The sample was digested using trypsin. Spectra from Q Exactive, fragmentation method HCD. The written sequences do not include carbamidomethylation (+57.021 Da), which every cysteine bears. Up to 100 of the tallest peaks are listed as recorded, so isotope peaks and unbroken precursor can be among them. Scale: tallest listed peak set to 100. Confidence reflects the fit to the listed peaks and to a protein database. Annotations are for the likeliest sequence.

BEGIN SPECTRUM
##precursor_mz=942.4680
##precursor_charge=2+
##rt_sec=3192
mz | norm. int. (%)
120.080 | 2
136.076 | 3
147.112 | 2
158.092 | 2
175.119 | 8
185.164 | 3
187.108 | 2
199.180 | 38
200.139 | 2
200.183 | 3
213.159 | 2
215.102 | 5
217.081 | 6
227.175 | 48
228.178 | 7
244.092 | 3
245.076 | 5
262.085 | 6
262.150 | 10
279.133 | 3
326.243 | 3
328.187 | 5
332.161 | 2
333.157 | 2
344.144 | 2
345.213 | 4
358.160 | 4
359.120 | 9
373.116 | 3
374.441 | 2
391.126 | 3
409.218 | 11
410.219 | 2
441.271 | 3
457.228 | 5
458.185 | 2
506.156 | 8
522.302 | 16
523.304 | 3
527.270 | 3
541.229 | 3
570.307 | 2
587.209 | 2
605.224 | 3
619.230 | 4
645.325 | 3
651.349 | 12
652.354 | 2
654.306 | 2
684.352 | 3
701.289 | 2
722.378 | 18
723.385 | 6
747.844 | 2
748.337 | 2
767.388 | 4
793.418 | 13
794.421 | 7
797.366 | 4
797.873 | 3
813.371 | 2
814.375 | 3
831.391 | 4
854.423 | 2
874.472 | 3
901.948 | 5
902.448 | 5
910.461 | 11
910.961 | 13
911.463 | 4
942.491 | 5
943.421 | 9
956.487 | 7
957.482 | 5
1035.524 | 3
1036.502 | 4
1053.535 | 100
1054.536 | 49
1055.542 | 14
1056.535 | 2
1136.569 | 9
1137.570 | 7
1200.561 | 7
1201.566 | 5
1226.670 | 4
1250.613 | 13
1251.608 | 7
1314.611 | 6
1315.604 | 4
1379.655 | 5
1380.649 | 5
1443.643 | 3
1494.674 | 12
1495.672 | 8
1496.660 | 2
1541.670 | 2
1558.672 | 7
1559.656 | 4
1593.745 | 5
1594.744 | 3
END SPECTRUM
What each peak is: 175.12 = y(1), 262.15 = y(2), 409.22 = y(3), 522.30 = y(4), 651.35 = y(5), 722.38 = y(6), 793.42 = y(7), 956.49 = y(8), 1053.54 = y(9), 527.27 = y(9)(2+), 1200.56 = y(10), 1314.61 = y(11), 1443.64 = y(12), 1558.67 = y(13), 227.18 = b(2), 326.24 = b(3), 441.27 = b(4), 570.31 = b(5), 684.35 = b(6), 831.39 = b(7), 158.09 = y(1)-NH3, 1035.52 = y(9)-H2O, 1036.50 = y(9)-NH3, 1136.57 = y(10)-CH4SO, 1250.61 = y(11)-CH4SO, 1379.66 = y(12)-CH4SO, 1494.67 = y(13)-CH4SO, 1541.67 = y(13)-NH3, 1593.75 = y(14)-CH4SO, 767.39 = b(7)-CH4SO, 813.37 = b(7)-H2O, 199.18 = a(2), 910.46 = prec-CH4SO(2+), 185.16 = internal LV-CO, 187.11 = internal VD-CO, 213.16 = internal LV, 215.10 = internal VD, 217.08 = internal DE-CO, 244.09 = internal EN, 245.08 = internal DE, 262.09 = internal NM(+15.99), 328.19 = internal LVD, 332.16 = internal PYA, 344.14 = internal VDE, 359.12 = internal DEN, 373.12 = internal ENM(+15.99)-H2O, 391.13 = internal ENM(+15.99), 457.23 = internal LVDE, 458.19 = internal VDEN, 506.16 = internal DENM(+15.99), 645.33 = internal PYAAEL, 120.08 = F immonium, 136.08 = Y immonium, 200.18 = a(2)+i, 228.18 = b(2)+i, 410.22 = y(3)+i, 523.30 = y(4)+i, 652.35 = y(5)+i, 723.39 = y(6)+i, 794.42 = y(7)+i, 910.96 = prec-CH4SO(2+)+i, 911.46 = prec-CH4SO(2+)+2i, 957.48 = y(8)+i, 1054.54 = y(9)+i, 1055.54 = y(9)+2i, 1137.57 = y(10)-CH4SO+i, 1201.57 = y(10)+i, 1251.61 = y(11)-CH4SO+i, 1315.60 = y(11)+i, 1380.65 = y(12)-CH4SO+i, 1495.67 = y(13)-CH4SO+i, 1594.74 = y(14)-CH4SO+i
Sequence: ILVDENM(+15.99)PYAAELFSR (almost certain)
PTMs: oxidation on M7
Formula: C84H130N20O27S
Explained intensity: 87%
Backbone bonds with an ion: 14 of 15
Stretches of unproven order: none